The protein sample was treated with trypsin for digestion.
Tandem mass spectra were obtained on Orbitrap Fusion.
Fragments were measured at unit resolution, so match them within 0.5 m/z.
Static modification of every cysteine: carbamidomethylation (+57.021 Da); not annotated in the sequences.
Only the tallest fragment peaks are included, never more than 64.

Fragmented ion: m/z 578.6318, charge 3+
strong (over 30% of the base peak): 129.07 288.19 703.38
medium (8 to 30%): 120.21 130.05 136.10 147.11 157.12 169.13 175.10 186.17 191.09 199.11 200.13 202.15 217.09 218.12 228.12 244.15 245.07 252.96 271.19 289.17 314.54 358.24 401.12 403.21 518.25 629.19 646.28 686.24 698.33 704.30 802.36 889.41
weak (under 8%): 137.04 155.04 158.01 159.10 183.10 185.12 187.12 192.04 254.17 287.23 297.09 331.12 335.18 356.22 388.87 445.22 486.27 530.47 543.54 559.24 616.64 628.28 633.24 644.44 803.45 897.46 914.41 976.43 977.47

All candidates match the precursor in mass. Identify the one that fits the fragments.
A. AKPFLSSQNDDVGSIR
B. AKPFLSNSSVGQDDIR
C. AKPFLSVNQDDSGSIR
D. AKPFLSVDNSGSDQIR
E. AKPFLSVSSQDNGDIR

Answer B: AKPFLSNSSVGQDDIR. Counting the matched b and y ions gives 7 for A, 14 for B, 7 for C, 9 for D and 9 for E.

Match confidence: confident
Fragment assignments: 175.10: y1 | 288.19: y2 | 403.21: y3 | 202.15: y3²⁺ | 518.25: y4 | 646.28: y5 | 703.38: y6 | 802.36: y7 | 889.41: y8 | 445.22: y8²⁺ | 976.43: y9 | 200.13: b2 | 297.09: b3 | 644.44: b6 | 157.12: y1-H2O | 271.19: y2-NH3 | 628.28: y5-H2O | 183.10: b2-NH3 | 120.21: F immonium | 704.30: y6 13C | 803.45: y7 13C